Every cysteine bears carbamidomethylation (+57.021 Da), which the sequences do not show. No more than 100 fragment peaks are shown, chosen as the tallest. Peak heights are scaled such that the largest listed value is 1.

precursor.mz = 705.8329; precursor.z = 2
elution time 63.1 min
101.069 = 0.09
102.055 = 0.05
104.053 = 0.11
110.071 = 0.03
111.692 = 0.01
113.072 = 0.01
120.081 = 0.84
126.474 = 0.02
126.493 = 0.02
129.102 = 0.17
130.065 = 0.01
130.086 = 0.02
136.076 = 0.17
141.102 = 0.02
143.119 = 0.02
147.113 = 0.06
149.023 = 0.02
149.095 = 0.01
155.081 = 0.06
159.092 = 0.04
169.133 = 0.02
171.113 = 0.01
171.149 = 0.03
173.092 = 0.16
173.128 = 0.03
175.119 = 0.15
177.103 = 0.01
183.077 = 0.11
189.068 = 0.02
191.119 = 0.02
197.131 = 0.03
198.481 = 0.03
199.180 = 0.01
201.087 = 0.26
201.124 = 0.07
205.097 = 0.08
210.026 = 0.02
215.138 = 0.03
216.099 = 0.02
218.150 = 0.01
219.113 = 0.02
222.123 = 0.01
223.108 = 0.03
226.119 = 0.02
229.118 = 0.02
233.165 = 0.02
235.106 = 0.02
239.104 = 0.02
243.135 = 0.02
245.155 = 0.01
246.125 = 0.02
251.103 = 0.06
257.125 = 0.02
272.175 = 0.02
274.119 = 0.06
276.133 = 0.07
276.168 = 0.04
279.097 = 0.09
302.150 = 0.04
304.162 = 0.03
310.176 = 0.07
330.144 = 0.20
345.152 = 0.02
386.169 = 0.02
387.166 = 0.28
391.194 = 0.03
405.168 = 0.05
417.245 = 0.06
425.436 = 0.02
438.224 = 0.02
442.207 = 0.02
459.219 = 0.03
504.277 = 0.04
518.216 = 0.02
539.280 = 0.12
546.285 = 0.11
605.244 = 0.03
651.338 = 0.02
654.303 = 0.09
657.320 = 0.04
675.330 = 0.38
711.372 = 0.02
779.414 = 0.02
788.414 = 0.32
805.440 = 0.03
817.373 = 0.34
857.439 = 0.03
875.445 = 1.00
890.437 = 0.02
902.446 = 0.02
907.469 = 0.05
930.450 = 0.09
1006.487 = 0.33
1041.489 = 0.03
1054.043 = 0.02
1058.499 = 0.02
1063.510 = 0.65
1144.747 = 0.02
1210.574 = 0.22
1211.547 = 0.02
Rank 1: EAFGMSIEELER - 99%
Modified residues: none | Molecular formula: C60H95N15O22S | Monoisotopic mass: 1409.6497 Da | Precursor mass error: +1.1 ppm | Matched intensity: 68% | Backbone bonds with an ion: 10 of 11 | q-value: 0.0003 | Protein's organism: Sordaria macrospora | Observed mass: 1409.651 Da | Order not shown by the fragments: E1-A2
Peak identities:
ion	m/z
a1	102.055
immonium M	104.053
immonium F	120.081
a2	173.092
int SI-28	173.128
y1	175.119
int FG-28	177.103
b2-18	183.077
int GM	189.068
int AF-28	191.119
b2	201.087
int SI	201.124
int FG	205.097
int IE-28	215.138
int AF	219.113
int IE	243.135
int AFG	276.133
y2	304.162
b3-18	330.144
b4-18	387.166
y3	417.245
y7^2+	438.224
y4	546.285
b6-18	605.244
y5-18	657.320
y5	675.330
y6	788.414
y7-18	857.439
y7	875.445
y8	1006.487
y9	1063.510
y10	1210.574

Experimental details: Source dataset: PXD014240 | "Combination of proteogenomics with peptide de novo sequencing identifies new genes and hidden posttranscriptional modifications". Organism(s): Sordaria macrospora. Recorded for this sample: strain: R19027 (wild type); genotype: wild type; genome: PRJNA391581; material: mycelium; time: 7 days; medium: BMM liquid medium; method: trypsin digestion, pH 8. Digestion enzyme: trypsin.